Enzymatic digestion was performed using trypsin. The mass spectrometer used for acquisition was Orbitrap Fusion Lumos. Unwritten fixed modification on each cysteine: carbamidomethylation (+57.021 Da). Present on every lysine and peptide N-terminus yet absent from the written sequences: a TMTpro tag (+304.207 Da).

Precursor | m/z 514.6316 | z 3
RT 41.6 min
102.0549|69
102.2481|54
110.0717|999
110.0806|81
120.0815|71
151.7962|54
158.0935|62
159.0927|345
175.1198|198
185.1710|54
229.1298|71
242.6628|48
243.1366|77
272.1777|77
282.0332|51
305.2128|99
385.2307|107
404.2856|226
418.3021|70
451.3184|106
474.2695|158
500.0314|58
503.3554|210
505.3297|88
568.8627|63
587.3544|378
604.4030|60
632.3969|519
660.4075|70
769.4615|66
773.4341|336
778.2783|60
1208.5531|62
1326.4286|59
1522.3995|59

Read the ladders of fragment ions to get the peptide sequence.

Taking the precursor at m/z 514.6316 with its charge of 3+, we get a neutral mass of 1540.873 Da.

y series from the C-terminal end, starting value H2O + H+ (19.018):
y1 175.1198: +156.1020 = R
y(n) 474.2695: +299.1497 = a gap that could be L/I + W
y(n) 587.3544: +113.0849 = L/I
y(n) 773.4341: +186.0797 = W
Final y -> MH+: 768.45 = an open gap

The b ladder begins at 1.007 (a proton) and is read from the N-terminus:
b1 404.2856: +403.2783 = V with the terminal +304.21
b2 503.3554: +99.0698 = V
b3 632.3969: +129.0415 = E
b4 769.4615: +137.0646 = H

What the steps support is VVEHWL[gap 299.1497]R; they leave the rest open. L stands for leucine or isoleucine, which have the same mass.

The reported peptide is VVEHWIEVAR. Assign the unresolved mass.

EVA accounts for the 299.1497 gap (calc. 299.148).
Total: 1540.869 Da calculated, 1540.873 Da from the precursor.

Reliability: near certain, 99%
Matched peaks: 102.0549 -> E immonium, 110.0717 -> H immonium, 158.0935 -> y1-NH3, 159.0927 -> W immonium, 175.1198 -> y1, 229.1298 -> y2-NH3, 243.1366 -> internal IE, 385.2307 -> b4^2+, 404.2856 -> b1, 474.2695 -> y4, 503.3554 -> b2, 587.3544 -> y5, 604.4030 -> a3, 632.3969 -> b3, 769.4615 -> b4, 773.4341 -> y6